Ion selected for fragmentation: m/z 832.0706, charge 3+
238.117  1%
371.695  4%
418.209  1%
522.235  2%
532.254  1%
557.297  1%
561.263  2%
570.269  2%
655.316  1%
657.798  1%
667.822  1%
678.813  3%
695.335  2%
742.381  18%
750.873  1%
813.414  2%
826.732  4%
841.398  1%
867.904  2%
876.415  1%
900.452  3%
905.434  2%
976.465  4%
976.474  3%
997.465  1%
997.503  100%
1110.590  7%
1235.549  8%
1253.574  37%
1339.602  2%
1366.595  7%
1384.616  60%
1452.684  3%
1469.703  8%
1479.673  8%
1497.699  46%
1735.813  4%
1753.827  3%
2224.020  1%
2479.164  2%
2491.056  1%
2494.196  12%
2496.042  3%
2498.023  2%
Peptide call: EALDKYNAAYNMLPSAPINDQR
Certainty: near certain
Close rivals: -
Monoisotopic mass: 2493.1958 Da | Bonds covered: 12 of 21 | From protein: Type II and III secretion system protein (Amuc_1098, B2UR39) | Organism: Akkermansia muciniphila | Order not fixed by the main ion series: E1-K5, Y6-A8, P17-I18, D20-R22
Peak labels:
* 371.695 = y6^2
* 418.209 = y3
* 522.235 = int(YNML)
* 532.254 = y4
* 557.297 = b5
* 561.263 = b10-H2O^2
* 570.269 = b10^2
* 742.381 = y6
* 750.873 = y13-H2O^2
* 813.414 = y7
* 841.398 = b15^2
* 867.904 = b16-H2O^2
* 900.452 = y8
* 905.434 = b8
* 976.474 = b9
* 997.503 = y9
* 1110.590 = y10
* 1235.549 = b11-H2O
* 1253.574 = b11
* 1366.595 = b12-H2O
* 1384.616 = b12
* 1469.703 = a13
* 1479.673 = b13-H2O
* 1497.699 = b13
* 1735.813 = b16-NH3
* 2494.196 = prec

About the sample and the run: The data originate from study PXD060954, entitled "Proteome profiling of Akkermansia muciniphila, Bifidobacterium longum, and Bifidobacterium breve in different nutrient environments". Sample species: Akkermansia muciniphila ATCC BAA-835. Conditions of this sample: strain: ATCC BAA-835; treatment: monoculture; medium: BHI base medium; material: cell pellet; time: 24 h. Cleavage enzyme: trypsin. Mass spectrometer: timsTOF Pro.